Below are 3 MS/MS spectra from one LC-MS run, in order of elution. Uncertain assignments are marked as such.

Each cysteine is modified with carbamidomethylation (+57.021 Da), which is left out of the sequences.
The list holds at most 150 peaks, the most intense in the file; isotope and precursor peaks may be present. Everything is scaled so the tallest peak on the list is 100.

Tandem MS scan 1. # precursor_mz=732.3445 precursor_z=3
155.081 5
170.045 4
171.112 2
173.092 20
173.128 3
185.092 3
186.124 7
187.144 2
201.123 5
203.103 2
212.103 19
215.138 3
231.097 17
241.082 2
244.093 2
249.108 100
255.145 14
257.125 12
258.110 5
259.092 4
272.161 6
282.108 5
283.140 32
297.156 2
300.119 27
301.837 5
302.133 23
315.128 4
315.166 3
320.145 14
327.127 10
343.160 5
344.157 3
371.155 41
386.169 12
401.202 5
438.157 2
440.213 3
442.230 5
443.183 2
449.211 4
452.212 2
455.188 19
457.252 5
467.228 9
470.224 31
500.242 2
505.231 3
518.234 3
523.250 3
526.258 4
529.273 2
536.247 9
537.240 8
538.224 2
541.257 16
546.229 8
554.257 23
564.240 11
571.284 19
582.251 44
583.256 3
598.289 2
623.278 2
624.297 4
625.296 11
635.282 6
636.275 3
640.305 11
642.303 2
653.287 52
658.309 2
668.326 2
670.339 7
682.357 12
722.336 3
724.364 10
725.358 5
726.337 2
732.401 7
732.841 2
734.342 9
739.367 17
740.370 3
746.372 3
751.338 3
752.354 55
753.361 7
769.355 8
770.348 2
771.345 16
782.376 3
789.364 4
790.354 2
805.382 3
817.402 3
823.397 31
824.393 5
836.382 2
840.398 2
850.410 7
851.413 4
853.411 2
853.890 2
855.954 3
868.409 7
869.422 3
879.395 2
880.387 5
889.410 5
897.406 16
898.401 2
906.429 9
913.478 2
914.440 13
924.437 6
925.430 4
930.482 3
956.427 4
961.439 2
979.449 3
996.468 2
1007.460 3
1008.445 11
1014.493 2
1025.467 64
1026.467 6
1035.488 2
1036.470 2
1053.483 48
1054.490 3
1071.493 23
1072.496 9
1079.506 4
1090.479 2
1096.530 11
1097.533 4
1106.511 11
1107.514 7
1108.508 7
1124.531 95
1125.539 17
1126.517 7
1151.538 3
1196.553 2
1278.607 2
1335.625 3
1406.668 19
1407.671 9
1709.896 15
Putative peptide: AGQEGKPNDQVPGGAPSDAVATE
Confidence in the match: high, 99%
Formula: C90H143N27O37
Intensity explained: 66%
Observed mass: 2194.012 Da
Residues the ladder does not order: A1-Q3, P12-G13, S17-V20, T22-E23
Peak identities: [(249.108, "y2"), (320.145, "y3"), (789.364, "y8"), (1071.493, "y12"), (257.125, "b3"), (386.169, "b4"), (443.183, "b5"), (571.284, "b6"), (668.326, "b7"), (782.376, "b8"), (897.406, "b9"), (449.211, "b9++"), (1025.467, "b10"), (1124.531, "b11"), (1278.607, "b13"), (1335.625, "b14"), (1406.668, "b15"), (752.354, "b16++"), (231.097, "y2-H2O"), (302.133, "y3-H2O"), (401.202, "y4-H2O"), (771.345, "y8-H2O"), (956.427, "y11-H2O"), (1053.483, "y12-H2O"), (868.409, "y18-NH3++"), (961.439, "y20-NH3++"), (554.257, "b6-NH3"), (879.395, "b9-H2O"), (880.387, "b9-NH3"), (1007.460, "b10-H2O"), (1008.445, "b10-NH3"), (1106.511, "b11-H2O"), (1096.530, "a11"), (726.337, "p-H2O+++"), (155.081, "int PG"), (171.112, "int AV"), (173.092, "int AT"), (185.092, "int PS"), (186.124, "int GK"), (212.103, "int PN"), (244.093, "int DQ"), (258.110, "int QE"), (272.161, "int VAT"), (282.108, "int PSD-H2O"), (283.140, "int PGGA"), (297.156, "int EGK-H2O"), (300.119, "int PSD"), (315.128, "int GQE"), (315.166, "int EGK"), (327.127, "int PND"), (343.160, "int DQV"), (371.155, "int APSD"), (440.213, "int DQVP"), (455.188, "int PNDQ"), (467.228, "int PGGAPS"), (470.224, "int PSDAV"), (541.257, "int PSDAVA"), (898.401, "b9 M+1"), (1026.467, "b10 M+1"), (1054.490, "y12-H2O M+1"), (1072.496, "y12 M+1"), (1097.533, "a11 M+1"), (1107.514, "b11-H2O M+1"), (1108.508, "b11-H2O M+2"), (1125.539, "b11 M+1"), (1407.671, "b15 M+1")]

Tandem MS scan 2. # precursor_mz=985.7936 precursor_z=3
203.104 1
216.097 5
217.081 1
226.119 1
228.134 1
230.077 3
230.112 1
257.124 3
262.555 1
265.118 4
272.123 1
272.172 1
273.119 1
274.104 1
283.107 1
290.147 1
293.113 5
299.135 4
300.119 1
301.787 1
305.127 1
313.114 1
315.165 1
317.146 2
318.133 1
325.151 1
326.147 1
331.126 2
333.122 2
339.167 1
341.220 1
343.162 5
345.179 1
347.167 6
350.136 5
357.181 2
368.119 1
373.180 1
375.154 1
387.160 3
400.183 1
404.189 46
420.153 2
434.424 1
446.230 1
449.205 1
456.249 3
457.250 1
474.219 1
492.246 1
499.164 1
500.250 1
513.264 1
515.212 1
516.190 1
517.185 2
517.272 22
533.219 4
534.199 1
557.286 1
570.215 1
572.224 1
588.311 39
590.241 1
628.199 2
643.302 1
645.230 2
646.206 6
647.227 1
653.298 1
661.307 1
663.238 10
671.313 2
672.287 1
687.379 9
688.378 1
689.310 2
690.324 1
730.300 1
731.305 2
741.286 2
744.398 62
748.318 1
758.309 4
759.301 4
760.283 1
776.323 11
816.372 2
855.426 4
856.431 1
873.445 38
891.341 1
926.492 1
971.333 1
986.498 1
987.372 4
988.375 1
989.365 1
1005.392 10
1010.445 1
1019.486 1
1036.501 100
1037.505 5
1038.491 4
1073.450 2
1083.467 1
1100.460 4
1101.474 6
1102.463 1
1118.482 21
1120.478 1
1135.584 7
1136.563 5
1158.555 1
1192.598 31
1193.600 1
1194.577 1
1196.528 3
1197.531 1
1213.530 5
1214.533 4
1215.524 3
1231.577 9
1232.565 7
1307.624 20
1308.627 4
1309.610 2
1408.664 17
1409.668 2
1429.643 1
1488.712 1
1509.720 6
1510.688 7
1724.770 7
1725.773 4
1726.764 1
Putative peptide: SGGMSNELN(+0.98)NIISQTTDGVYEGVAIGGDR
Confidence in the match: medium, 70%
Alternative assignments: SGGMSNELNN(+0.98)IISQTTDGVYEGVAIGGDR (very low, 30%)
Positional isomers that this scan does not fully resolve.
Observed mass: 2954.359 Da
Peak identities for the leading candidate: [(290.147, "y2"), (347.167, "y3"), (404.189, "y4"), (517.272, "y5"), (588.311, "y6"), (687.379, "y7"), (744.398, "y8"), (873.445, "y9"), (1036.501, "y10"), (1135.584, "y11"), (1192.598, "y12"), (1307.624, "y13"), (1408.664, "y14"), (1509.720, "y15"), (333.122, "b4"), (420.153, "b5"), (534.199, "b6"), (663.238, "b7"), (776.323, "b8"), (891.341, "b9"), (1005.392, "b10"), (1118.482, "b11"), (1231.577, "b12"), (273.119, "y2-NH3"), (387.160, "y4-NH3"), (500.250, "y5-NH3"), (855.426, "y9-H2O"), (1019.486, "y10-NH3"), (516.190, "b6-H2O"), (645.230, "b7-H2O"), (646.206, "b7-NH3"), (758.309, "b8-H2O"), (759.301, "b8-NH3"), (1100.460, "b11-H2O"), (1429.643, "b14-NH3"), (305.127, "a4"), (203.104, "int TT"), (216.097, "int SQ"), (217.081, "int TD"), (228.134, "int NI"), (230.077, "int N(+0.98)N"), (230.112, "int QT"), (265.118, "int YE-CO"), (272.123, "int DGV"), (274.104, "int TDG"), (293.113, "int YE"), (299.135, "int SQT-H2O"), (313.114, "int SNE-H2O"), (317.146, "int SQT"), (331.126, "int SNE"), (341.220, "int NII"), (343.162, "int LN(+0.98)N"), (350.136, "int YEG"), (375.154, "int TTDG"), (449.205, "int GVYE"), (688.378, "y7 M+1"), (856.431, "y9-H2O M+1"), (1037.505, "y10 M+1"), (1193.600, "y12 M+1"), (1308.627, "y13 M+1"), (1409.668, "y14 M+1")]

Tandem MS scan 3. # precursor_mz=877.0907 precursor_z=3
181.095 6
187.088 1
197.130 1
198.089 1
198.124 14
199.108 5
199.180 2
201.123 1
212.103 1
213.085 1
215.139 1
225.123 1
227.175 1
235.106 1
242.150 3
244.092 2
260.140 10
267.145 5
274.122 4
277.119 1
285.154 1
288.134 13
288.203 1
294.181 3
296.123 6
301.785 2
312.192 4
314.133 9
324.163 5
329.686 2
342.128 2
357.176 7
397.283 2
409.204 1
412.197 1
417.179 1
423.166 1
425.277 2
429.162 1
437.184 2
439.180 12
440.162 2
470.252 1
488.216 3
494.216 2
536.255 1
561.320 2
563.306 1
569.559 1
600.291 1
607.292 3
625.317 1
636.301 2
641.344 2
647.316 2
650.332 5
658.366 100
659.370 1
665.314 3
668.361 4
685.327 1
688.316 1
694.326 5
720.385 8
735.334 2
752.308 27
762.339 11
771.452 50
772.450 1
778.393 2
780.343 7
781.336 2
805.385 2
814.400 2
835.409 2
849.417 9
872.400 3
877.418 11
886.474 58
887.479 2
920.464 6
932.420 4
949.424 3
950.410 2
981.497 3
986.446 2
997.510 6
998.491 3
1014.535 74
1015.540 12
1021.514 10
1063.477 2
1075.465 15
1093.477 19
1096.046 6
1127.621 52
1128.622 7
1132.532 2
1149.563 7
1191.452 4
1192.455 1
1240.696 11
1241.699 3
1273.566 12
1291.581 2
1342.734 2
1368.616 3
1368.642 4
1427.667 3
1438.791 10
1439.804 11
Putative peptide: GSS(+79.97)KPPEDPTDPTLLQDIPSWLR
Confidence in the match: low, 40%
Alternative assignments: GS(+79.97)SKPPEDPTDPTLLQDIPSWLR (very low, 30%); GSSKPPEDPT(+79.97)DPTLLQDIPSWLR (very low, 20%)
Positional isomers that this scan does not fully resolve.
Observed mass: 2628.250 Da
Peak identities for the leading candidate: [(288.203, "y2"), (561.320, "y4"), (658.366, "y5"), (329.686, "y5++"), (771.452, "y6"), (886.474, "y7"), (1014.535, "y8"), (1127.621, "y9"), (1240.696, "y10"), (1438.791, "y12"), (998.491, "y17++"), (440.162, "b4"), (1191.452, "b11"), (872.400, "b16++"), (986.446, "b18++"), (641.344, "y5-NH3"), (997.510, "y8-NH3"), (665.314, "b7-H3PO4"), (780.343, "b8-H3PO4"), (1093.477, "b11-H3PO4"), (1291.581, "b13-H3PO4"), (181.095, "int PT-H2O"), (197.130, "int TL-H2O"), (199.108, "int PT"), (199.180, "int LL-CO"), (213.085, "int DP"), (215.139, "int TL"), (227.175, "int LL"), (242.150, "int LQ"), (244.092, "int QD"), (294.181, "int PTL-H2O"), (296.123, "int DPT-H2O"), (312.192, "int PTL"), (314.133, "int DPT"), (342.128, "int PED"), (357.176, "int LQD"), (425.277, "int PTLL"), (429.162, "int DPTD"), (439.180, "int PPED"), (625.317, "int PTDPTL"), (668.361, "int PTLLQD"), (659.370, "y5 M+1"), (772.450, "y6 M+1"), (887.479, "y7 M+1"), (1015.540, "y8 M+1"), (1128.622, "y9 M+1"), (1192.455, "b11 M+1"), (1241.699, "y10 M+1"), (1439.804, "y12 M+1")]

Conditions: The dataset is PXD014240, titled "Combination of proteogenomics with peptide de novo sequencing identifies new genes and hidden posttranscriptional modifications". The sample material stems from Sordaria macrospora. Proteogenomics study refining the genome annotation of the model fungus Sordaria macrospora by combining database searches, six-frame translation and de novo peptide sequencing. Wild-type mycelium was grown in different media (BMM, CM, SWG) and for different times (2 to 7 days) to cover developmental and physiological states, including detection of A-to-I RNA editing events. Mycelium ground in liquid nitrogen, buffer extraction, ethanol precipitation, trypsin or GluC digestion; fractionated peptides on Ultimate 3000 nanoLC with Q Exactive HF, or unfractionated on Orbitrap Fusion Lumos for label-free quantification and PRM; PEAKS searches. Recorded for this sample: strain: R19027 (wild type); genotype: wild type; genome: PRJNA391581; material: mycelium; time: 7 days; medium: BMM liquid medium; method: trypsin digestion, pH 8. The peptides come from proteins digested with trypsin.